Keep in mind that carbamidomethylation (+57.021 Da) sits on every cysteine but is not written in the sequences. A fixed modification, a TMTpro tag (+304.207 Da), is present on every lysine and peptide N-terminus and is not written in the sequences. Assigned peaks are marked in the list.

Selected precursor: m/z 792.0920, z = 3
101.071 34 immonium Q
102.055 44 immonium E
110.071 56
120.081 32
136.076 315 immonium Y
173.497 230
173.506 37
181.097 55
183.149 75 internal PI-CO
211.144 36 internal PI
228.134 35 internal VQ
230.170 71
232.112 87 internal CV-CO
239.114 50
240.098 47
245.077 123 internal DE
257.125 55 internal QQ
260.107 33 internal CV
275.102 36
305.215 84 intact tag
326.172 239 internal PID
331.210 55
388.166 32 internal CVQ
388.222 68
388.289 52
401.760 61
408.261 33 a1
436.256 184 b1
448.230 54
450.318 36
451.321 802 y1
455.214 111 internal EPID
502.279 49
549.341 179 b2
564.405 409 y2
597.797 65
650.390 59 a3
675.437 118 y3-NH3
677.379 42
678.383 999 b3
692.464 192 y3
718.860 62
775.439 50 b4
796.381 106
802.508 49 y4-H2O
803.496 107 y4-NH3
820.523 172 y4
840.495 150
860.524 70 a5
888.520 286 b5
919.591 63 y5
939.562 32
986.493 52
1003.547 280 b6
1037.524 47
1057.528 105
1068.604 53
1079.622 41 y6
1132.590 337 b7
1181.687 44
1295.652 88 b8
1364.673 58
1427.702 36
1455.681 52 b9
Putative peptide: MIEPIDEYCVQQLK [99%]
Molecular formula: C93[13C]14H174N20[15N]4O31S2; Precursor error: -1.2 ppm; Matched intensity: 76%; Bonds covered: 13 of 13; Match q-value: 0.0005; Taxon: Mus musculus; Precursor neutral mass: 2373.254 Da; Stretches of unproven order: none

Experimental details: Sample from Mus musculus. Digestion of the proteins employed trypsin. Acquired on Orbitrap Fusion with HCD.